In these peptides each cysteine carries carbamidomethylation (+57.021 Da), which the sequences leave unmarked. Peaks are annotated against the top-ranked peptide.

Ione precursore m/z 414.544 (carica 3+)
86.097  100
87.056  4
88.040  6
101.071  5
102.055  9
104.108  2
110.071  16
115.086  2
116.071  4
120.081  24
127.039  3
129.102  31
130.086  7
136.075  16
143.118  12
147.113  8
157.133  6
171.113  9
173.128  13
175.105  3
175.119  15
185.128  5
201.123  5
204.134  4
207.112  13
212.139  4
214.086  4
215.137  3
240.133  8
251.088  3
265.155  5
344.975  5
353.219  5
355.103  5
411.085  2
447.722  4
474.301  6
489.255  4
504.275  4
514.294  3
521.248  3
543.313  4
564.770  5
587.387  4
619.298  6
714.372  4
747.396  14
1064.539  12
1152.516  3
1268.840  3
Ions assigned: {"175.119": "y1 +R", "504.275": "y4 +TVE", "619.298": "y5 +D", "747.396": "y6 +K", "447.722": "y7++ +M[Oxidation]", "521.248": "y8++ +F", "564.770": "y9++ +S", "201.123": "b2 +LS", "489.255": "y8-CH4SO++", "1064.539": "y9-CH4SO", "173.128": "a2", "86.097": "immonium L/I", "88.040": "immonium D", "102.055": "immonium E", "120.081": "immonium F"}
Suggested sequence: LSFM[Oxidation]KDTVER (99%)
Elemental formula: C53H88N14O18S | Backbone bonds with an ion: 7 of 9 | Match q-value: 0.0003

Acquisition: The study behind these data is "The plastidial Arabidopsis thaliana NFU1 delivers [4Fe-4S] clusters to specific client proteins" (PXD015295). Biological source: Arabidopsis thaliana. Sample details: material: seedlings; time: 14 days; extract: anti-GFP co-immunoprecipitate. Proteins were subjected to digestion with trypsin. Tandem mass spectra were obtained on Q Exactive. Fragments with a clear isotope pattern were recalculated as singly charged ions.